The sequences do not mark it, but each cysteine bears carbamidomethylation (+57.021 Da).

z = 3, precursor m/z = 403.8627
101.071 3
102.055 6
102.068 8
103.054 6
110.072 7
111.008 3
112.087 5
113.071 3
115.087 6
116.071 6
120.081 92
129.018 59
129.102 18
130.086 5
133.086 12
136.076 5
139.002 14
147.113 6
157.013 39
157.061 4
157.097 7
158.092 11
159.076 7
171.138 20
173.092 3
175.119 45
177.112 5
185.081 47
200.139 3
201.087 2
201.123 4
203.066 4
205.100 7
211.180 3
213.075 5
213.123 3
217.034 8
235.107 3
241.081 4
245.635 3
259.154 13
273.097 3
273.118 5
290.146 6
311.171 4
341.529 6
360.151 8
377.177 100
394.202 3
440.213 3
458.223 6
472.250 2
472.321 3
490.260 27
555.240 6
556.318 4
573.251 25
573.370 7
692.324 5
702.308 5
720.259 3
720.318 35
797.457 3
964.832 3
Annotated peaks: 175.119 -> y1, 290.146 -> y2, 377.177 -> y3, 490.260 -> y4, 245.635 -> y4++, 200.139 -> b2, 458.223 -> b4, 573.251 -> b5, 720.318 -> b6, 158.092 -> y1-NH3, 273.118 -> y2-NH3, 360.151 -> y3-NH3, 472.250 -> y4-H2O, 311.171 -> b3-H2O, 440.213 -> b4-H2O, 555.240 -> b5-H2O, 702.308 -> b6-H2O, 692.324 -> a6, 173.092 -> AE-CO internal, 201.087 -> AE internal, 201.123 -> IS internal, 203.066 -> SD internal, 102.055 -> imm E, 112.087 -> imm R-NH3, 120.081 -> imm F
Plausible peptides:
  KAEEDFISDR 0.99
Precursor error: -0.9 ppm | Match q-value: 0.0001

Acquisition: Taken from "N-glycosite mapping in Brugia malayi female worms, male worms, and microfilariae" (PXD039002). Sample source (organism): Brugia malayi. The study maps N-linked glycosylation sites across the proteome of the filarial parasite Brugia malayi at three host stages: adult female worms, adult male worms and microfilariae. Tryptic peptides were deglycosylated with PNGase F in 18O water, either without enrichment (total) or after Fbs1-GYR enrichment of N-glycopeptides. Each stage sample was a pooled lysate analysed in technical triplicate. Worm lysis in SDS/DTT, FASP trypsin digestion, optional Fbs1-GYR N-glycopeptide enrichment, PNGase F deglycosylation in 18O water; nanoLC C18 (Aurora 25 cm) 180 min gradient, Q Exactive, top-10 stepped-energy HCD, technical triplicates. The proteins were cleaved with trypsin. For these measurements the instrument was Q Exactive.